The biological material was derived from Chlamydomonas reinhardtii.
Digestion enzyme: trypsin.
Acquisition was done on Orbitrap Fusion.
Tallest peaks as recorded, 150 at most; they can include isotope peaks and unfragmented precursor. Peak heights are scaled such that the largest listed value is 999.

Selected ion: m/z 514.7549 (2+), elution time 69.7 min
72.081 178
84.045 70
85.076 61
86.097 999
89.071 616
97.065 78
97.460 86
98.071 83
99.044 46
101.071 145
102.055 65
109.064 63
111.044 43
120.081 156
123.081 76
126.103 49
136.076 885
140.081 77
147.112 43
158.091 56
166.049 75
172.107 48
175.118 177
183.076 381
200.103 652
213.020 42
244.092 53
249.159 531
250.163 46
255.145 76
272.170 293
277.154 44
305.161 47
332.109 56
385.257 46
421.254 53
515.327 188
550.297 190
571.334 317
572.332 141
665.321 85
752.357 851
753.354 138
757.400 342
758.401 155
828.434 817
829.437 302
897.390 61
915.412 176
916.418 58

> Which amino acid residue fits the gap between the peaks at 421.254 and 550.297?
gap=129.043; residue=glutamate (E); residue mass=129.043

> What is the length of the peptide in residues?
It has 8 residues.

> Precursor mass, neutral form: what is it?
1027.495 Da. Working: subtract the proton mass 1.00728 from the m/z, then multiply by 2.

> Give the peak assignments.
72.081,Imm-V
84.045,Imm-E-H2O
86.097,Imm-L/I
102.055,Imm-E
120.081,Imm-F
136.076,Imm-Y
158.091,y1-NH3
175.118,y1
249.159,a2
250.163,a2 iso1
277.154,b2
305.161,y2-NH3
332.109,int SDE
421.254,y3
550.297,y4
665.321,y5
752.357,y6
753.354,y6 iso1
915.412,y7
916.418,y7 iso1

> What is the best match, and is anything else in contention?
LYSDEVFR
Confidence in the match: very strong, 99%
Probably mixed in: AQAGEWLPR (2+), giving b2 200.103, y2 272.170, y3 385.257, y4 571.334, y6 757.400, y7 828.434